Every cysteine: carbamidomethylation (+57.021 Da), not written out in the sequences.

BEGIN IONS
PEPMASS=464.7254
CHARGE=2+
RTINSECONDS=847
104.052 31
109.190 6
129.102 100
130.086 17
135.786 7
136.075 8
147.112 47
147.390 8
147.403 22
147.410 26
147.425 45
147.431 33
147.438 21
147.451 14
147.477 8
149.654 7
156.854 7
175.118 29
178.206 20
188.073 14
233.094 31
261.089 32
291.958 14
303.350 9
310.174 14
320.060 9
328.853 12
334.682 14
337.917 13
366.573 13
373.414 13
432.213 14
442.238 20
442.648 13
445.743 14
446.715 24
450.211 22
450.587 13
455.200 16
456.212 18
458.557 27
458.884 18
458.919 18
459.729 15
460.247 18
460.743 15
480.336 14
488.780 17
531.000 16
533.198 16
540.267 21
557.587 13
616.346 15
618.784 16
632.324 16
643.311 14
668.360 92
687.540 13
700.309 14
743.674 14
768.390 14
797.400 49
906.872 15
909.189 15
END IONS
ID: MEKETYK - very likely, 95%
Chemical formula: C40H65N9O14S | Theoretical neutral mass: 927.4372 Da | Mass error: -1.0 ppm | Measured neutral mass: 927.436 Da | Residues the ladder does not order: E4-T5
Peaks accounted for:
104.05	M immonium
129.10	y1-H2O
130.09	y1-NH3
136.08	Y immonium
147.11	y1
233.09	a2
261.09	b2
310.17	y2
334.68	y5++
456.21	parent-NH3++
540.27	y4
668.36	y5
797.40	y6

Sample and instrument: Conditions of this sample: run type: standard. The method of fragmentation was HCD. Source: synthetic peptides.